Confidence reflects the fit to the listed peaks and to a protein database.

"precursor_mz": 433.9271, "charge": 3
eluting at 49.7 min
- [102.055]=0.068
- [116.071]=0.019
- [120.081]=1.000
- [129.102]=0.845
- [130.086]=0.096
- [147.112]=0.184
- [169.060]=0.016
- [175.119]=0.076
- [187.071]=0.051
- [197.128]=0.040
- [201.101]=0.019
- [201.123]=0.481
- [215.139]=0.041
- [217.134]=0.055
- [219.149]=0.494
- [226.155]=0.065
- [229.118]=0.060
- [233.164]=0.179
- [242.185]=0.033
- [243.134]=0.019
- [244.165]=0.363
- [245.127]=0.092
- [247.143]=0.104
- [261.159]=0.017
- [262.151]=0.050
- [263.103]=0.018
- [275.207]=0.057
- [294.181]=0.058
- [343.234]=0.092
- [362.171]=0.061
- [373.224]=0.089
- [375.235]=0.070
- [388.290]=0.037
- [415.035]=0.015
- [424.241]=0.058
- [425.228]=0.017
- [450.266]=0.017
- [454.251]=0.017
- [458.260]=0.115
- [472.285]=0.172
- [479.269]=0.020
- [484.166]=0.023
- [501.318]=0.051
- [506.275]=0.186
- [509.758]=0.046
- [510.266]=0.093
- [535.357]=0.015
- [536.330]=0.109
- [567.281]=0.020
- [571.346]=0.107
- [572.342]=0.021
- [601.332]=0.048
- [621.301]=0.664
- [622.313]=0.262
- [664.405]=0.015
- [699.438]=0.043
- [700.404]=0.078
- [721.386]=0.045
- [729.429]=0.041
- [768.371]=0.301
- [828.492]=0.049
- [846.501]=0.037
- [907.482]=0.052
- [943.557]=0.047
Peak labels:
* 147.112 = y1 +K
* 244.165 = y2 +P
* 343.234 = y3 +V
* 458.260 = y4 +D
* 571.346 = y5 +I
* 699.438 = y6 +K
* 846.501 = y7 +F
* 943.557 = y8 +P
* 472.285 = y8++
* 536.330 = y9++ +K
* 229.118 = b2 +DI
* 601.332 = b5 +KPF
* 729.429 = b6 +K
* 479.269 = b8++ +ID
* 129.102 = y1-H2O
* 130.086 = y1-NH3
* 226.155 = y2-H2O
* 828.492 = y7-H2O
* 201.123 = a2
* 373.224 = int(KPF)
* 501.318 = int(KPFK)
* 700.404 = int(PFKIDV)
* 120.081 = imm(F)
Best hit: DIKPFKIDVPK
Confidence: 99%
Modifications: none
Theoretical neutral mass: 1298.7598 Da
Mass error: -0.3 ppm
Matched intensity: 54%
Cleavages seen: 9 of 10
Protein: Epoxide hydrolase (EH1, B3U0E6)
Location: 46-56
Protein's organism: Nasonia vitripennis
Observed mass: 1298.759 Da

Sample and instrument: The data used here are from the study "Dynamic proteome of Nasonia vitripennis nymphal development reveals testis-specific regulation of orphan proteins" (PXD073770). organism=Nasonia vitripennis. Cleaved with trypsin. The instrument in this experiment was Q Exactive HF.